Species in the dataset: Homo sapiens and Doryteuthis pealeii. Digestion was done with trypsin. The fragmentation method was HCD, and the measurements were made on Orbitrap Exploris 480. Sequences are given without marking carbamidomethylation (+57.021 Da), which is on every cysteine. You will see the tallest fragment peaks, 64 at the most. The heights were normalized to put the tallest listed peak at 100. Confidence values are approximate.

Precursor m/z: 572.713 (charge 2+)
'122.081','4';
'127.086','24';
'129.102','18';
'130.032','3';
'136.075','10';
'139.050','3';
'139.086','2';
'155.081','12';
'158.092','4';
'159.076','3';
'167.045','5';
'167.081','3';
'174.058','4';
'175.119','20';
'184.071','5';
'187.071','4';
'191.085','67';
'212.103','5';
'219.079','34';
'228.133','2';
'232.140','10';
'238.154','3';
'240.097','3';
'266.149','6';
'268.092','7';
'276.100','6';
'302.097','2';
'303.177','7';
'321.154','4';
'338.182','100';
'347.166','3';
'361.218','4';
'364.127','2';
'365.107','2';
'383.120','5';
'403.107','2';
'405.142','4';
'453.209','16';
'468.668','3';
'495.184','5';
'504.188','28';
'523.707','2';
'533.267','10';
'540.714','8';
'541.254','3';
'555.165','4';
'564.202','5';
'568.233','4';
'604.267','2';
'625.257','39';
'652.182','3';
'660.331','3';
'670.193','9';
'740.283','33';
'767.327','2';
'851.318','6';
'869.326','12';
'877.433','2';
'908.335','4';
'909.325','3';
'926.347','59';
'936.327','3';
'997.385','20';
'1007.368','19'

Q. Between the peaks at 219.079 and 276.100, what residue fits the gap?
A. The interval measures 57.021 and matches glycine (G), residue mass 57.021.

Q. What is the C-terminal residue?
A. Arginine (R).

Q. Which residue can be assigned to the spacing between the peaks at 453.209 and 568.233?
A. The spacing comes out at 115.024. That corresponds to aspartate (D), residue mass 115.027.

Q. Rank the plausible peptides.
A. M[Oxidation]AGEDGDDYR - 0.99

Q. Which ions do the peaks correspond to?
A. imm. Y = 136.075, b2-64 = 155.081, y1-17 = 158.092, int(GE-28) = 159.076, y1 = 175.119, int(GE) = 187.071, a2 = 191.085, b3-64 = 212.103, b2 = 219.079, b3 = 276.100, int(GED) = 302.097, y2-17 = 321.154, y2 = 338.182, int(DGDD) = 403.107, b4 = 405.142, y3 = 453.209, precursor-64^2 = 540.714, precursor-17^2 = 564.202, y4 = 568.233, y5 = 625.257, y6 = 740.283, y7-18 = 851.318, y7 = 869.326, y8-18 = 908.335, y8-17 = 909.325, y8 = 926.347, y9 = 997.385

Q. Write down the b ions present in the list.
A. b2, b3 and b4.